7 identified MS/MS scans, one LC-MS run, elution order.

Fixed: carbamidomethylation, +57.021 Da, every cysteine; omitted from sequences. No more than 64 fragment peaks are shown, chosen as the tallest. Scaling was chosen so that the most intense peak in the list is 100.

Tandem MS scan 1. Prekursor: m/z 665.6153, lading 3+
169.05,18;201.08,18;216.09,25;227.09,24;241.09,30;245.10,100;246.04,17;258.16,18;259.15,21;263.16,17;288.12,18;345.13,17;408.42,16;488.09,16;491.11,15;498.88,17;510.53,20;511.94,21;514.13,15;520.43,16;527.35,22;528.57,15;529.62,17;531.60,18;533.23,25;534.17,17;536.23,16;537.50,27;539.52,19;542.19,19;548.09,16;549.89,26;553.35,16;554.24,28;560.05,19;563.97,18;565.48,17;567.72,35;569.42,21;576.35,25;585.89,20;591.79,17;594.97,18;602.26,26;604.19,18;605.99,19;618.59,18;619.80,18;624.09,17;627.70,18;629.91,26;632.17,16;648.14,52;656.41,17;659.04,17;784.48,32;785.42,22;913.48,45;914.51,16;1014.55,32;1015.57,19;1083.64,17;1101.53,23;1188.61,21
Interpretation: KPAQETEETSSQESAEED
Certainty: high
Theoretical neutral mass: 1993.8236 Da
Explained intensity: 29%
Protein: High mobility group protein HMGI-C (Hmga2, P52927)
Organism: Mus musculus
Residues the ladder does not order: K1-E5, T6-E7, E13-E16, E17-D18
Annotated peaks: y2-18 = 245.10, b8 = 913.48, b9 = 1014.55, b7 = 784.48, b5 = 554.24, b10 = 1101.53, b11 = 1188.61, b11-18^2 = 585.89, b9 iso1 = 1015.57, b11^2 = 594.97, b12^2 = 659.04, y2 = 263.16, b9-18^2 = 498.88, b8 iso1 = 914.51

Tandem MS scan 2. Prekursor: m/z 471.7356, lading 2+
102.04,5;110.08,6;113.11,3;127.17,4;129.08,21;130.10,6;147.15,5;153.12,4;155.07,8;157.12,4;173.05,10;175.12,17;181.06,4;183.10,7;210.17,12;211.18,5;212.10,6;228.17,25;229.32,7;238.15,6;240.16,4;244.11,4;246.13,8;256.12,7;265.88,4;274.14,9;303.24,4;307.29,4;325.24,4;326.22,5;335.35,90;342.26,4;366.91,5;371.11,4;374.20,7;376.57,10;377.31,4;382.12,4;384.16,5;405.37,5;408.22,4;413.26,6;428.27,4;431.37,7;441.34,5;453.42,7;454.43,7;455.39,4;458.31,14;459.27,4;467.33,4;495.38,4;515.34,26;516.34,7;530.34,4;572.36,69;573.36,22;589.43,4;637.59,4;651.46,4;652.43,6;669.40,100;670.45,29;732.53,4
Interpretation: GGEPSSGPVR
Certainty: fairly high
Theoretical neutral mass: 941.4567 Da
Explained intensity: 39%
Protein: Cytokine receptor-like factor 1 (Crlf1, Q9JM58)
Organism: Mus musculus
Residues the ladder does not order: G1-E3, P4-G7
Annotated peaks: b8 = 669.40, b7 = 572.36, b8 iso1 = 670.45, y5 or b6 = 515.34, b7 iso1 = 573.36, y1 = 175.12, y2 = 274.14, b3 = 244.11

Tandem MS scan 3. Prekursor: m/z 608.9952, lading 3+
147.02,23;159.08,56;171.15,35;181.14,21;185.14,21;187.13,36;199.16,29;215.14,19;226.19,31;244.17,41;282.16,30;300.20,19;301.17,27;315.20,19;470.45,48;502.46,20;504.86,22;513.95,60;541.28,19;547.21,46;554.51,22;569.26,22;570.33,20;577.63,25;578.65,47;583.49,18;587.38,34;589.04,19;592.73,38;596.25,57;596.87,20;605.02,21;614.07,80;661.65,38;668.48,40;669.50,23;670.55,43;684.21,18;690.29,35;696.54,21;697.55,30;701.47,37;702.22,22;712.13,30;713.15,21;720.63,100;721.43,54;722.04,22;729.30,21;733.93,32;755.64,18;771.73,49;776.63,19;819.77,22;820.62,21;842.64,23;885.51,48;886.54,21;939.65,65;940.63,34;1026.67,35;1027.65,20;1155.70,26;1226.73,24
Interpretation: DAPTTLAESPSSPKKAPK
Certainty: high
Theoretical neutral mass: 1823.9629 Da
Explained intensity: 44%
Protein: Nascent polypeptide-associated complex subunit alpha, muscle-specific form (Naca, P70670)
Organism: Mus musculus
Residues the ladder does not order: D1-A2, P13-K15, P17-K18
Annotated peaks: y12^2 = 614.07, y9 = 939.65, y10^2 = 513.95, a2 = 159.08, y15^2 = 771.73, y9^2 = 470.45, y11^2 = 578.65, y16^3 = 547.21, y13^2 = 670.55, y2 = 244.17, y6 = 668.48, b2 = 187.13, y10 = 1026.67, y9 iso1 = 940.63, y2-18 = 226.19, y11 = 1155.70, y12 = 1226.73, y8 = 842.64, y5-17 or b17-18^3 = 554.51, y12-18^2 = 605.02, y10 iso1 = 1027.65, b6^2 = 300.20, y3 = 315.20, y7 = 755.64

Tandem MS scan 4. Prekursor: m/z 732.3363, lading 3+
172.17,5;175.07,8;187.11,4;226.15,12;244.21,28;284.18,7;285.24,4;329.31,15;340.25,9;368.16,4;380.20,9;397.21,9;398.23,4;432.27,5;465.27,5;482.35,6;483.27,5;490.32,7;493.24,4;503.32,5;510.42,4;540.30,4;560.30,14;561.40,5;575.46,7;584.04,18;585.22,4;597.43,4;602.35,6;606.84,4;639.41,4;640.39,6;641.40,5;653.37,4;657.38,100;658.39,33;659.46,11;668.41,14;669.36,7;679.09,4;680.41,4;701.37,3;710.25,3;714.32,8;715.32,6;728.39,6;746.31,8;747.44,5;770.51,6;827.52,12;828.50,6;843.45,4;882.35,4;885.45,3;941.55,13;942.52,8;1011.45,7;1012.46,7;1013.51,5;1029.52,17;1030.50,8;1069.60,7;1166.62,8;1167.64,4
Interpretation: GEDGKDGSPGEPGANGLPGAAGER
Certainty: high
Theoretical neutral mass: 2193.9887 Da
Explained intensity: 62%
Protein: Collagen alpha-1(III) chain (Col3a1, P08121)
Organism: Mus musculus
Residues the ladder does not order: G1-E2, D3-K5, G7-S8, G10-E11, P12-A14, A21-E23
Annotated peaks: y7 = 657.38, y7 iso1 = 658.39, b5^2 = 244.21, y13^2 = 584.04, b11 = 1029.52, y7^2 = 329.31, y6 = 560.30, y10 = 941.55, y9 = 827.52, b11 iso1 = 1030.50, b8 = 746.31, y1 = 175.07, y10 iso1 = 942.52, y13 = 1166.62, b3-18 = 284.18, y9 iso1 = 828.50, y7-17 = 640.39, b6 = 602.35, b8-18 = 728.39, y8 = 770.51, y6 iso1 = 561.40, b8 iso1 = 747.44, y5 = 503.32, y4 = 432.27, y13 iso1 = 1167.64, b2 = 187.11, b9 = 843.45

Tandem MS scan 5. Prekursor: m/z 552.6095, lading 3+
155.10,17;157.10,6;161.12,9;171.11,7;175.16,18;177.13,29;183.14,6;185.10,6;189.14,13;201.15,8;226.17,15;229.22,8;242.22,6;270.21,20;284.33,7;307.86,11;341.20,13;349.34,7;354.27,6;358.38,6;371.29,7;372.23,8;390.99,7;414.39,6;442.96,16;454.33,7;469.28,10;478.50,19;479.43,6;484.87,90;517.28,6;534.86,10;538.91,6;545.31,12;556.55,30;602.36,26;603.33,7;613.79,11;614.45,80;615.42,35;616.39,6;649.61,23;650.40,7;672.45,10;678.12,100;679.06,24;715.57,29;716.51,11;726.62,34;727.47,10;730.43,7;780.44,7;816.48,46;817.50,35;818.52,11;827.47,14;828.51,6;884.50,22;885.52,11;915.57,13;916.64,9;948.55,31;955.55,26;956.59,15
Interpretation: GFPGADGVAGPKGPSGER
Certainty: high
Theoretical neutral mass: 1654.8063 Da
Explained intensity: 50%
Protein: Collagen alpha-1(I) chain (Col1a1, P11087)
Organism: Mus musculus
Residues the ladder does not order: G1-F2, D6-V8, G13-E17
Annotated peaks: y15^2 = 678.12, y16^3 = 484.87, y16^2 = 726.62, y12^2 or b13^2 = 556.55, a2 = 177.13, y6 = 602.36, y10 = 955.55, y14^2 = 649.61, y9 = 884.50, y10^2 = 478.50, y1 = 175.16, y9^2 = 442.96, y10 iso1 = 956.59, y8 = 827.47, b4-18 = 341.20, y5 or b6 = 545.31, y9 iso1 = 885.52, y13^2 = 613.79, y10-18^2 = 469.28, y6 iso1 = 603.33, y7 = 730.43, y8^2 = 414.39, y8 iso1 = 828.51, a6 = 517.28, y1-18 = 157.10

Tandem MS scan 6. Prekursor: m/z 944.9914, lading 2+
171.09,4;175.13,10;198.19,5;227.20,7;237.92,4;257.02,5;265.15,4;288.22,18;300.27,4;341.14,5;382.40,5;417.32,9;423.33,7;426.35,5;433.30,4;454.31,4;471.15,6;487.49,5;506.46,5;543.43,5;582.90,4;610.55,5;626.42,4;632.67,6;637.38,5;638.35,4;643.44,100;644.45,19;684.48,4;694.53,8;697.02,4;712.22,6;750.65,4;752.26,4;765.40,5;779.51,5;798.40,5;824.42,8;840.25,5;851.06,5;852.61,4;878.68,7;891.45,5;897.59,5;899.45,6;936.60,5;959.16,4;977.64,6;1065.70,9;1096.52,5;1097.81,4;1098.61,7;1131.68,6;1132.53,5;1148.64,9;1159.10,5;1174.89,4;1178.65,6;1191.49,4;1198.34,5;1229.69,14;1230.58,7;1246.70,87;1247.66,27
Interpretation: RAPEQELPPLDPEEIR
Certainty: high
Theoretical neutral mass: 1887.9690 Da
Explained intensity: 58%
Protein: Ribonucleoprotein PTB-binding 1 (Raver1, Q9CW46)
Organism: Mus musculus
Residues the ladder does not order: R1-E4, Q5-E6, P8-L10, P12-E13
Annotated peaks: y5 = 643.44, b11 = 1246.70, b11 iso1 = 1247.66, y5 iso1 = 644.45, y2 = 288.22, b11-17 = 1229.69, y1 = 175.13, y9 = 1065.70, y3 = 417.32, b7 = 824.42, b11-17 iso1 = 1230.58, y10 = 1178.65, b10 = 1131.68, b10 iso1 = 1132.53, a4 = 426.35, y5-17 = 626.42, b4 = 454.31

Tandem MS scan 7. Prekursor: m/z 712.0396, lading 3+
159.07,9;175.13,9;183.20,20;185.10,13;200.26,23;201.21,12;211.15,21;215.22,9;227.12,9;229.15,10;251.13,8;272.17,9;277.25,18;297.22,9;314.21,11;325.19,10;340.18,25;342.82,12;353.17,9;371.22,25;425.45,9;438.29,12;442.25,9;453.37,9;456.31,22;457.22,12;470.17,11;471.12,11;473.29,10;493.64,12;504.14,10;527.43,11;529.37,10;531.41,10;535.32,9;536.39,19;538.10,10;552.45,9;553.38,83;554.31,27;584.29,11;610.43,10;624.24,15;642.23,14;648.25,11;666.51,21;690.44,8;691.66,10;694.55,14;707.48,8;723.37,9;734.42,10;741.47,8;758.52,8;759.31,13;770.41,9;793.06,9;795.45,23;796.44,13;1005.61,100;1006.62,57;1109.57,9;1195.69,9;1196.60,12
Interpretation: ETSAPSEGVTAVPLEIPPSPR
Certainty: fairly high
Theoretical neutral mass: 2133.0954 Da
Explained intensity: 44%
Protein: Nascent polypeptide-associated complex subunit alpha, muscle-specific form (Naca, P70670)
Organism: Mus musculus
Residues the ladder does not order: E1-G8, V9-V12, P13-L14, P18-S19
Annotated peaks: y9 = 1005.61, y5 = 553.38, y9 iso1 = 1006.62, y5 iso1 = 554.31, b4-18 = 371.22, y7 = 795.45, y4 = 456.31, y6 = 666.51, y5^2 = 277.25, y7 iso1 = 796.44, b8 = 759.31, y4-18 = 438.29, y2 = 272.17, y5-18 = 535.32, y1 = 175.13

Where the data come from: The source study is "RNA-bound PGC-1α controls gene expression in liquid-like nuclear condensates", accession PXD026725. The analysed material came from Mus musculus. The study asks how the C-terminal domain of the transcriptional coactivator PGC-1α binds RNA and assembles protein complexes in muscle cells. Recombinant His-tagged PGC-1α CTD was used to pull down interacting proteins from C2C12 myotube nuclear extracts, with or without RNase treatment, against no-bait controls; TMT proteomics was also performed. The digestion used trypsin. Fragment tolerance: 0.5 m/z.